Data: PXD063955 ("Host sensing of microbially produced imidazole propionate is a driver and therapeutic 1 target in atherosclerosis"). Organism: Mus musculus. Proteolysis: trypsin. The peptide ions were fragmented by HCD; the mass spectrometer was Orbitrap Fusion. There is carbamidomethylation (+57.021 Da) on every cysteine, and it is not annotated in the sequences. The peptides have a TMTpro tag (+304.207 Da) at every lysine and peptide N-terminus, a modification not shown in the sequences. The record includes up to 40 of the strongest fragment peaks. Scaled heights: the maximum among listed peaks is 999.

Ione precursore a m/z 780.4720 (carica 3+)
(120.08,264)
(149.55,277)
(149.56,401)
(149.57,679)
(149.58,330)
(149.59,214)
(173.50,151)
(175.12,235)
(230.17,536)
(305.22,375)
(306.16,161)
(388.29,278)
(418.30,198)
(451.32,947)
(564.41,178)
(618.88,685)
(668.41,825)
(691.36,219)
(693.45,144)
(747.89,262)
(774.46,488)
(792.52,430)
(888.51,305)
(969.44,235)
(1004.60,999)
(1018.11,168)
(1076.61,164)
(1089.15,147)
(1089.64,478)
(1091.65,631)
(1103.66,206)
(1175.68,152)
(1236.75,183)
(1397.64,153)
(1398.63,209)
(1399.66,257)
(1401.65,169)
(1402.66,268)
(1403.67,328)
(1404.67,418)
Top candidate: AEGEIKVPDVELK
Probability correct: 99%
Mods: only the fixed ones
Mass error: +0.5 ppm
Organism: Mus musculus
Stretches of unproven order: A1-E4, I5-K6, P8-D9
Peak annotations:
m/z 305.22: whole tag
m/z 451.32: y1
m/z 564.41: y2
m/z 618.88: b6^2
m/z 668.41: b7^2
m/z 691.36: b4
m/z 693.45: y3
m/z 774.46: b9^2
m/z 792.52: y4
m/z 888.51: b11^2
m/z 1004.60: y6
m/z 1103.66: y7
m/z 1236.75: b6